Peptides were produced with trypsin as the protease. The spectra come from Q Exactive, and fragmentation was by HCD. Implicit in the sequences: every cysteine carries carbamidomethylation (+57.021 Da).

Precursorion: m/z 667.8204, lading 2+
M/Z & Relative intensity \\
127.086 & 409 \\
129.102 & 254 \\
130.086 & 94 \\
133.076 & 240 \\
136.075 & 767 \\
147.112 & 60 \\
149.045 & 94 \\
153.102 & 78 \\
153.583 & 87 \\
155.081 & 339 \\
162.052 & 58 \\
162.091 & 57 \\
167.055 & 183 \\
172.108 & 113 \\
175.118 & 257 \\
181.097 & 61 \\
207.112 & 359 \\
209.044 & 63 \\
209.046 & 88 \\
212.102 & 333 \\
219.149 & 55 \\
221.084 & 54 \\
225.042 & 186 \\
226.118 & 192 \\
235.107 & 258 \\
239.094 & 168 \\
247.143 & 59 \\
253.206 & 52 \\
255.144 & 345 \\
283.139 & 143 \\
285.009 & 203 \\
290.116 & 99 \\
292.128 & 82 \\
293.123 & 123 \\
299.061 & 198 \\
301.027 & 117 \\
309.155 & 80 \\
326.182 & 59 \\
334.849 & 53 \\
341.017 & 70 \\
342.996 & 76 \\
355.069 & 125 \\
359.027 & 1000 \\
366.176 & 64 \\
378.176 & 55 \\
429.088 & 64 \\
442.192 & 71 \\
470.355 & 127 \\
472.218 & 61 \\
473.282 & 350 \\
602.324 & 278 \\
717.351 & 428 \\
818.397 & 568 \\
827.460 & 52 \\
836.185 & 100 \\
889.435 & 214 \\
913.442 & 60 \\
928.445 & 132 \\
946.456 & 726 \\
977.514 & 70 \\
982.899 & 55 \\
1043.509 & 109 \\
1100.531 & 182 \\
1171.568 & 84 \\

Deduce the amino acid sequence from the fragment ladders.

Converting the precursor at m/z 667.8204 (2+) to neutral mass gives 1333.626 Da.

y series | from C-terminus | start H2O + H+ (19.018):
y1 175.118: +156.100 = R
y(n) 473.282: +298.164 = residues left unassigned
y(n) 602.324: +129.042 = E
y(n) 717.351: +115.027 = D
y(n) 818.397: +101.046 = T
y(n) 889.435: +71.038 = A
y(n) 946.456: +57.021 = G
y(n) 1043.509: +97.053 = P
y(n) 1100.531: +57.022 = G
y(n) 1171.568: +71.037 = A
The last y ion falls 163.07 short of MH+, which corresponds to Y

Reading the b ions from the N-terminus, with a proton (1.007) as the start:
b2 235.107: +234.100 = perhaps A + Y, or F + S, or H + P (order unknown)
b3 292.128: +57.021 = G

Sequence with mass gaps: YAGPGATDE(298.164 Da)R.

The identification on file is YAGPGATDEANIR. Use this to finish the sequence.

Gap 298.164 -> ANI (298.164)
Total: 1333.626 Da calculated, 1333.626 Da from the precursor.

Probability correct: 0.99
Annotated peaks:
mz,ion
175.118,y1
473.282,y4
602.324,y5
717.351,y6
818.397,y7
889.435,y8
946.456,y9
1043.509,y10
1100.531,y11
1171.568,y12
235.107,b2
292.128,b3
928.445,y9-H2O
207.112,a2
127.086,internal-GP-CO
155.081,internal-GP
212.102,internal-GPG
226.118,internal-AGP
283.139,internal-AGPG
442.192,internal-PGATD
136.075,imm. Y